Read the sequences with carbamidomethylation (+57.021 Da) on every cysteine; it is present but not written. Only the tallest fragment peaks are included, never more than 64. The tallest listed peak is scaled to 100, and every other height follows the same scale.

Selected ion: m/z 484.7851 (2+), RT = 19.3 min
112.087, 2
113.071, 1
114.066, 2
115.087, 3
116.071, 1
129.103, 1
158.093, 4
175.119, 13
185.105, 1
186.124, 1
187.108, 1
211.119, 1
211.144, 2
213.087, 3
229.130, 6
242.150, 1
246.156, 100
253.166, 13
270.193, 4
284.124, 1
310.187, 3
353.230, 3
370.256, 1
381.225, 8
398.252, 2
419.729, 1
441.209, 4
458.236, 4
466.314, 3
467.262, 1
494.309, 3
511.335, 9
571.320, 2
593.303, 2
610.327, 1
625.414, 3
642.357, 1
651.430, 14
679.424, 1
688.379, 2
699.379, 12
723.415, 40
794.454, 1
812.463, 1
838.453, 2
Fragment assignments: y1 (175.119) | y2 (246.156) | y4 (458.236) | y5 (571.320) | y6 (642.357) | y7 (699.379) | b2 (270.193) | b4 (398.252) | b5 (511.335) | b7 (723.415) | b8 (794.454) | y1-NH3 (158.093) | y2-NH3 (229.130) | y4-NH3 (441.209) | y8-NH3 (838.453) | y8-NH3^2 (419.729) | b2-NH3 (253.166) | b3-NH3 (310.187) | b4-NH3 (381.225) | b5-NH3 (494.309) | a4 (370.256) | LP internal (211.144) | PD internal (213.087) | GAL internal (242.150) | PDA internal (284.124) | imm R-NH3 (112.087)
Candidates, best first:
1. LRGALPDAR	high, 99%
PTMs: none | Theoretical neutral mass: 967.5563 Da | Matched intensity: 85% | Bonds covered: 6 of 8

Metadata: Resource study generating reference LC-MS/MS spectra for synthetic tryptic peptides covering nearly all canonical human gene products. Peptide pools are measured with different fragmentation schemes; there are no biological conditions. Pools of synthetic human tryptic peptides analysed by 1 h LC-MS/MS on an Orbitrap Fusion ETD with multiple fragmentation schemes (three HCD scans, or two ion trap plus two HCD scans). The sample: run type: standard. Fragmentation mode: HCD. No biological sample was used; the peptides were synthesised.